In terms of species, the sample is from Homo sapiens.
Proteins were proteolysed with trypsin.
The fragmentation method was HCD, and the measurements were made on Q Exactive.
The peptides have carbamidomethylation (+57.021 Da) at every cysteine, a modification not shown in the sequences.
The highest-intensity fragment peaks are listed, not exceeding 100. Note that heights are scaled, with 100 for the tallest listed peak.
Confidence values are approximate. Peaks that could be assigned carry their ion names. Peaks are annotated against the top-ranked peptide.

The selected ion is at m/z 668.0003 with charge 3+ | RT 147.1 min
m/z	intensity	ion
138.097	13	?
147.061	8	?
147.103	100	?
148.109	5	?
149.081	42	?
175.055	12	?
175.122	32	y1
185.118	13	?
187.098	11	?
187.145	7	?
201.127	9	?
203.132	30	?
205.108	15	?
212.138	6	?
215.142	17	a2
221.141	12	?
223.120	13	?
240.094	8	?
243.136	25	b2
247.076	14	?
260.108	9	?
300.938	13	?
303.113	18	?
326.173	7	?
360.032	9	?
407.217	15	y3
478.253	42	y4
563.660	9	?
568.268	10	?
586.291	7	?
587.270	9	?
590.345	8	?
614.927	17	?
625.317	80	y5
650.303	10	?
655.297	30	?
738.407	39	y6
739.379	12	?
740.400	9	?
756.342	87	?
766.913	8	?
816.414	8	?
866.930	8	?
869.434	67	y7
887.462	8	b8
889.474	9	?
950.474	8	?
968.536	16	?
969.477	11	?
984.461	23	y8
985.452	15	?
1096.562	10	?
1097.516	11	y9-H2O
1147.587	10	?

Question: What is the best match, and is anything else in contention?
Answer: ELLETLGMMDMLFATMR 0.99

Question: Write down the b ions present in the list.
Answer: b2 and b8.

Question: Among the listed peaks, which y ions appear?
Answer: y1, y3, y4, y5, y6, y7 and y8.

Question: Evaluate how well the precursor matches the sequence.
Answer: The m/z calculates to 667.9887, so the error is +17.3 ppm.